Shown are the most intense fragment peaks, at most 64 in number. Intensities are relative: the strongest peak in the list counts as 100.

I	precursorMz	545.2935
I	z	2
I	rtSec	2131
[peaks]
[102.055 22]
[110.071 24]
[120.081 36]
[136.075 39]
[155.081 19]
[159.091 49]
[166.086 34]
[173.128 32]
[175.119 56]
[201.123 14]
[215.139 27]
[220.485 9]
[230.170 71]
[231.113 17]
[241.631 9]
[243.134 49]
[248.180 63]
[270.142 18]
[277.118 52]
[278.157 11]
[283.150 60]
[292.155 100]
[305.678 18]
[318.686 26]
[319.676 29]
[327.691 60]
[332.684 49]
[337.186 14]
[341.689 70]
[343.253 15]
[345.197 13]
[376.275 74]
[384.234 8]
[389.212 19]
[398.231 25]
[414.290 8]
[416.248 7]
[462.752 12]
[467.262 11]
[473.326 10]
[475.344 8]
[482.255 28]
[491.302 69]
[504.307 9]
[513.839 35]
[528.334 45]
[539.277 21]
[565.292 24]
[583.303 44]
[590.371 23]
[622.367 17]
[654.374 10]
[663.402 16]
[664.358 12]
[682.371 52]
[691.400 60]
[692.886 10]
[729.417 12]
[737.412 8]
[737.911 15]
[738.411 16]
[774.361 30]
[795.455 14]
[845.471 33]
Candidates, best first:
  (+229.16)-DHTVLEF: 0.98
Monoisotopic mass: 1088.5705 Da
Precursor mass error: +1.8 ppm
Explained intensity: 31%
Bond coverage: 6 of 6
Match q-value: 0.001
Specificity: one end was not made by the enzyme
Explained peaks: 102.055 [E immonium] | 110.071 [H immonium] | 120.081 [F immonium] | 166.086 [y1] | 230.170 [whole tag] | 277.118 [y2-H2O] | 332.684 [b4-H2O++] | 341.689 [b4++] | 345.197 [b1] | 398.231 [b5++] | 462.752 [b6++] | 482.255 [b2] | 565.292 [b3-H2O] | 583.303 [b3] | 654.374 [a4] | 664.358 [b4-H2O] | 682.371 [b4] | 795.455 [b5]

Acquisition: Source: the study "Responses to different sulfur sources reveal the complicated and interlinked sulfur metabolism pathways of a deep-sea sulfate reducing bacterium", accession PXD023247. Sample: Oceanidesulfovibrio marinus. Conditions of this sample: run type: fraction series; strain: CS1; material: cells. Enzyme used for proteolysis: trypsin. Which instrument and fragmentation? Q Exactive Plus and HCD.